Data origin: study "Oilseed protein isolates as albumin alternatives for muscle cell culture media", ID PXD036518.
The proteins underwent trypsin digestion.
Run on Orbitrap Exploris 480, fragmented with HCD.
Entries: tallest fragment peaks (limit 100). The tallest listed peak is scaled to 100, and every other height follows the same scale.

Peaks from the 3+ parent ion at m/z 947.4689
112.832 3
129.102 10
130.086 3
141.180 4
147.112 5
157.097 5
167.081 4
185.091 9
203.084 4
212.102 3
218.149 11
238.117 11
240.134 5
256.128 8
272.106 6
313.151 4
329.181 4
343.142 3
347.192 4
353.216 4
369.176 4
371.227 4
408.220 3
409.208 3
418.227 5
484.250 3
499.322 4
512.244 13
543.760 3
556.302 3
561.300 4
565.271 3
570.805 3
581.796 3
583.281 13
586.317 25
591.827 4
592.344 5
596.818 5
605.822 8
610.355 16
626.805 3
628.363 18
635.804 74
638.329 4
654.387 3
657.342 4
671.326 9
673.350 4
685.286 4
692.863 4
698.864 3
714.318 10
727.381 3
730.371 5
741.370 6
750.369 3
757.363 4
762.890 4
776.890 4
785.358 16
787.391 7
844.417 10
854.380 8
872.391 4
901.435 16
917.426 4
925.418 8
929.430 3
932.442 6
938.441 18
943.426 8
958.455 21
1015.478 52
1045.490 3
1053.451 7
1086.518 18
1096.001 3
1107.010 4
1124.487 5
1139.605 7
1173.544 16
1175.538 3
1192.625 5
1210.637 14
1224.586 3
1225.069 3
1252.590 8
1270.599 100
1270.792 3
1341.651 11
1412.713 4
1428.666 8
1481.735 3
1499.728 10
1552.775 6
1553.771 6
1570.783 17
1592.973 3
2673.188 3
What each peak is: 147.112: y1 +K, 218.149: y2 +A, 347.192: y3 +E, 418.227: y4 +A, 586.317: y6 +PA, 673.350: y7 +S, 730.371: y8 +G, 787.391: y9 +G, 844.417: y10 +G, 901.435: y11 +G, 958.455: y12 +G, 1015.478: y13 +G, 1086.518: y14 +A, 543.760: y14^2, 1173.544: y15 +S, 1270.599: y16 +P, 635.804: y16^2, 671.326: y17^2 +A, 1428.666: y18 +S, 929.430: y23^2, 1107.010: y28^2, 371.227: b3 +EKL, 628.363: b6 +ASV, 1139.605: b13, 1210.637: b14 +A, 605.822: b14^2, 1412.713: b16 +MA, 750.369: b17^2 +S, 1570.783: b18 +A, 129.102: y1-H2O, 130.086: y1-NH3, 329.181: y3-H2O, 1252.590: y16-H2O, 240.134: b2-H2O, 353.216: b3-H2O, 610.355: b6-H2O, 561.300: b13-H2O^2, 1192.625: b14-H2O, 596.818: b14-H2O^2, 1481.735: b17-H2O, 741.370: b17-H2O^2, 1552.775: b18-H2O, 1553.771: b18-NH3, 776.890: b18-H2O^2, 157.097: internal-GV, 167.081: internal-PS-H2O, 185.091: internal-PS, 203.084: internal-AM, 238.117: internal-SAP-H2O, 256.128: internal-SAP, 313.151: internal-PSAG, 369.176: internal-PAAE
Assignment: EKLASVPSGGGGVAMASAPSAGGGGGGSPAAEAK 0.99
Modifications: none
Elemental formula: C117H194N36O44S
Calculated monoisotopic mass: 2839.3770 Da
Precursor error: +2.8 ppm
Backbone bonds with an ion: 22 of 33
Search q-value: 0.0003
Residues the ladder does not order: E1-L3, A4-V6, P7-G11, G12-V13, M15-A16, P29-A30